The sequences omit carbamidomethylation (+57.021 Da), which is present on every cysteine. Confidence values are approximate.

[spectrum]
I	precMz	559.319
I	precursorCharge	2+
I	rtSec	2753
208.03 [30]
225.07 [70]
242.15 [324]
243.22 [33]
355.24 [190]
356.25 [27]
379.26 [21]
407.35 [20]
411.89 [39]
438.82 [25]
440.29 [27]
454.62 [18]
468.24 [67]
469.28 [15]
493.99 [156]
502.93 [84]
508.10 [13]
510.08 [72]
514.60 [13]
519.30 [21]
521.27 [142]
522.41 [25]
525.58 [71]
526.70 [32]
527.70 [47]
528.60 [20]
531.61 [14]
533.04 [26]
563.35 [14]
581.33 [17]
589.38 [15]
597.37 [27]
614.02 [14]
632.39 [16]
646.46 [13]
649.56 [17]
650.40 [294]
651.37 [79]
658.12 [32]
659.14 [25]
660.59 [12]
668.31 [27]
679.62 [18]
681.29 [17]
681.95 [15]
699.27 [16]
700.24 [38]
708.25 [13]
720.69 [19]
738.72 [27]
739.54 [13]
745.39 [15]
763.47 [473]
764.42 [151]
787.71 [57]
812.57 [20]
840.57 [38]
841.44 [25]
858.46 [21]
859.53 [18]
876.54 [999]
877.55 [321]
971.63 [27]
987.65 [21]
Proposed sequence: IQLLENM(ox)LK
Confidence: firm, 99%
Formula: C49H88N12O15S; Calculated mass: 1116.6213 Da; Bond coverage: 7 of 8; Protein: Phosphoglycerate kinase (PGKS, Q66PT2); Protein positions: 212-220; Precursor neutral mass: 1116.623 Da; Order taken from the database: M7-L8
What each peak is:
225.07,b2-NH3
242.15,b2
355.24,b3
356.25,b3 iso1
407.35,y3
438.82,y7 2+
440.29,a4
468.24,b4
469.28,b4 iso1
493.99,y8-H2O 2+
502.93,y8 2+
521.27,y4
522.41,y4 iso1
597.37,b5
650.40,y5
651.37,y5 iso1
763.47,y6
764.42,y6 iso1
840.57,b7-H2O
876.54,y7
877.55,y7 iso1
971.63,b8
987.65,y8-NH3

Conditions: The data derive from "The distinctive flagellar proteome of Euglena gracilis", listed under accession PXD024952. Source organism: Euglena gracilis. Flagella released by ethanol treatment and collected by differential centrifugation; pellicle isolated by sonication and sucrose gradient; whole cell lysate by sonication. Short in-gel SDS-PAGE with tryptic digest; nano LC-MS/MS on Orbitrap Velos Pro. Experimental condition: strain: Z1; medium: Hutner's medium; material: flagellar fraction. Enzyme used for proteolysis: trypsin. Spectra were recorded on LTQ Orbitrap Velos using CID fragmentation. MS2 resolution: low (0.5 m/z tolerance).